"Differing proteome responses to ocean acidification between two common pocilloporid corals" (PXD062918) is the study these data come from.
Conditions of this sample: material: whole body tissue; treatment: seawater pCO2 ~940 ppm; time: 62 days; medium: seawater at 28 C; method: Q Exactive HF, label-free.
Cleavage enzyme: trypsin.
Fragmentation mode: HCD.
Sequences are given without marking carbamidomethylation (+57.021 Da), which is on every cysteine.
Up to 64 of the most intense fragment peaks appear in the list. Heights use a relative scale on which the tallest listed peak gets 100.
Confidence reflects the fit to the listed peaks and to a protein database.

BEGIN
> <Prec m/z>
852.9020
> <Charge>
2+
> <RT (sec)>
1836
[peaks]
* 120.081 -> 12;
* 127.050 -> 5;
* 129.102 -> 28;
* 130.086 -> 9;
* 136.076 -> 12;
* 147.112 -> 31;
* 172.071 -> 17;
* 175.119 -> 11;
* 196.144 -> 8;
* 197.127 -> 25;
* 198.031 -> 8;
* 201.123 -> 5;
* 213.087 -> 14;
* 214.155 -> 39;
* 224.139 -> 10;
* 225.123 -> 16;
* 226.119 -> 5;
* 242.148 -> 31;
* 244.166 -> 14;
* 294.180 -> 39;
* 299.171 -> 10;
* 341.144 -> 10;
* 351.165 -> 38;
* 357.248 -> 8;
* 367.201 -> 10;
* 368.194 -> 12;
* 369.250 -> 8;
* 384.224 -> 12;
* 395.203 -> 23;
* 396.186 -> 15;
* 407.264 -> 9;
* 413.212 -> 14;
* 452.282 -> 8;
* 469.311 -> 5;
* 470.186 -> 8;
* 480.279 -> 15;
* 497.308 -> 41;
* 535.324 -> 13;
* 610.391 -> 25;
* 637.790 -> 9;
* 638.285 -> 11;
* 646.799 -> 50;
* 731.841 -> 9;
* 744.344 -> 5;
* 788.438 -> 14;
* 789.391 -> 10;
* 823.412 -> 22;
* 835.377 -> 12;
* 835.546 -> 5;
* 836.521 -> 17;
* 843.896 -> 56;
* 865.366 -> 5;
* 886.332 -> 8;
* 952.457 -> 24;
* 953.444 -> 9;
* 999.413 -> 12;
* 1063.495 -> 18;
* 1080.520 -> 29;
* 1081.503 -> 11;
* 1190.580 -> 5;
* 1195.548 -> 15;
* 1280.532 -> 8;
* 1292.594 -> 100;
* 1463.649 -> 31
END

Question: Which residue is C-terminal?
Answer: Lysine, symbol K.

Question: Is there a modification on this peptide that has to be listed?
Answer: No, there is none to report.

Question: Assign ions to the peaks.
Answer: 147.11 y1+; 294.18 y2+; 407.26 y3+; 535.32 y4+; 823.41 y6+; 952.46 y7+; 1080.52 y8+; 1195.55 y9+; 1292.59 y10+; 646.80 y10++; 1463.65 y12+; 242.15 b2+; 299.17 b3+; 413.21 b4+; 129.10 y1-H2O+; 130.09 y1-NH3+; 1063.50 y8-NH3+; 637.79 y10-H2O++; 638.29 y10-NH3++; 224.14 b2-H2O+; 225.12 b2-NH3+; 395.20 b4-H2O+; 396.19 b4-NH3+; 865.37 b8-NH3+; 1280.53 b11-H2O+; 214.16 a2+; 843.90 parent-H2O++; 172.07 internal-GN; 213.09 internal-PD; 341.14 internal-PDQ; 470.19 internal-PDQE; 120.08 F immonium

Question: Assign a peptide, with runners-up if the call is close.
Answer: QLGNPDQECQQIFK
Assignment confidence: 0.99

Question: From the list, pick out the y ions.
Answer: y1, y2, y3, y4, y6, y7, y8, y9, y10 and y12.

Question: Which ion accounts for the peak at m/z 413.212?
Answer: m/z 413.212 = b4+; the first 4 residues (QLGN), charge 1+.

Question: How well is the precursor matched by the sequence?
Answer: Against the calculated m/z of 852.9041, the error is -2.5 ppm.